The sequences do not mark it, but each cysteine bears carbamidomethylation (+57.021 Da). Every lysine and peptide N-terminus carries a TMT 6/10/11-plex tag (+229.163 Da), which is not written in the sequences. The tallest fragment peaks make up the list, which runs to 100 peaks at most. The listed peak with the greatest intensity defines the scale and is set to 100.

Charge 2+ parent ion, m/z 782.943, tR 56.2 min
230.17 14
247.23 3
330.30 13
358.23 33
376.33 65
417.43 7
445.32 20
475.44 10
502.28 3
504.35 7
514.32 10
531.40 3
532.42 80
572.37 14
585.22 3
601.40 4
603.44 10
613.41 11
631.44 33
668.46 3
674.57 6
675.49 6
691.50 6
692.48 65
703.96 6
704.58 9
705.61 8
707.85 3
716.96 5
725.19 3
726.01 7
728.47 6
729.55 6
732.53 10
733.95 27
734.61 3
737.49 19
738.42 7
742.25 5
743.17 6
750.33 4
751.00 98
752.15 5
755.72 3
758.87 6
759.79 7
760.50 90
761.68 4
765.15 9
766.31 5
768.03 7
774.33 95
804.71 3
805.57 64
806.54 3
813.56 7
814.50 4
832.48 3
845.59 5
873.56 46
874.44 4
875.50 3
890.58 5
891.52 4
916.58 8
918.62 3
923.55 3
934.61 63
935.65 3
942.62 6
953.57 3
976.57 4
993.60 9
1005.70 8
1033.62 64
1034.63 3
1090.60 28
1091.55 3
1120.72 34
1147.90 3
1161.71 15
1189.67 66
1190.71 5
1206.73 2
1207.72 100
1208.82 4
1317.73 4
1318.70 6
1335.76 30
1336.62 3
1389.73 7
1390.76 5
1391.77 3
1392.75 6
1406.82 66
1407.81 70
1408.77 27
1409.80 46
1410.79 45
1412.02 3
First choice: QSSVELCGVK
Probability: 99%
Modifications: only the fixed ones
Elemental formula: C61[13C]8H119N15[15N]2O21S
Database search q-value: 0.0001
From protein: Probable ATP-dependent RNA helicase DDX59 (DDX59, Q5T1V6)
Organism: Homo sapiens
Measured neutral mass: 1563.871 Da
Residues whose order the peaks leave open: none
Peak labels:
a1: 330.30
b1: 358.23
y1: 376.33
a2: 417.43
b2: 445.32
y2: 475.44
a3: 504.35
b3-H2O: 514.32
y3: 532.42
a4: 603.44
b4-H2O: 613.41
b4: 631.44
y4: 692.48
a5: 732.53
b5: 760.50
b5 iso1: 761.68
parent-H2O++: 774.33
y5: 805.57
y5 iso1: 806.54
a6: 845.59
b6: 873.56
b6 iso1: 874.44
y6-H2O: 916.58
y6: 934.61
y6 iso1: 935.65
y7: 1033.62
y7 iso1: 1034.63
b8: 1090.60
b8 iso1: 1091.55
y8: 1120.72
a9: 1161.71
b9: 1189.67
y9: 1207.72
y9 iso1: 1208.82

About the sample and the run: The biological source of the sample is Homo sapiens. Experimental condition: run type: fraction series; strain: Jurkat; material: cells; health: T-cell acute lymphoblastic leukemia cell line; time: 4 hours; tmt channels: vehicle (DMSO) x3, ALV1 1 µM, ALV2 1 µM; fraction: 8. Proteins were subjected to digestion with trypsin. Instrument used: Orbitrap Fusion Lumos. Fragmentation used: CID. Fragment m/z values are accurate only to about 0.5.